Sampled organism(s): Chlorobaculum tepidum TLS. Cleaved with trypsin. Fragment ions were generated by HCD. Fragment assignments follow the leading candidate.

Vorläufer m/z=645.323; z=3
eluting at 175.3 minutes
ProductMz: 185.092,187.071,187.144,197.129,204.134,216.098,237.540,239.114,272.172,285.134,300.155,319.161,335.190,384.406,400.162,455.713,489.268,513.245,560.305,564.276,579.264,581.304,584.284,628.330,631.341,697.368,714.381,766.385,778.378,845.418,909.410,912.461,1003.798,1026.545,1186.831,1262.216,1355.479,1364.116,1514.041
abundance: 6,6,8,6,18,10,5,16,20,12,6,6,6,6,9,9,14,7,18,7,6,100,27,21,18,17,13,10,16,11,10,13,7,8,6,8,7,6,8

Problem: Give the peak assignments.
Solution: y(2) +GK at 204.134, y(3) +D at 319.161, y(5) +GL at 489.268, y(6) +A at 560.305, y(7) +A at 631.341, y(8) +M[+15.9949] at 778.378, y(9) +M at 909.410, b(2) +FH at 285.134, b(3) +D at 400.162, b(4) +L at 513.245, b(5) +A at 584.284, b(6) +L at 697.368, b(8) +SQ at 912.461, y(8)-64 at 714.381, y(9)-64 at 845.418, b(7)-18 at 766.385, int. DLA at 300.155

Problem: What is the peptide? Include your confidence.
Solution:
#1 FHDLALSQLMM[+15.9949]AAGLDGK (strong, 95%)

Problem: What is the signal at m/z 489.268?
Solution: It is y(5) at m/z 489.268: the last 5 residues (GLDGK), charge 1+.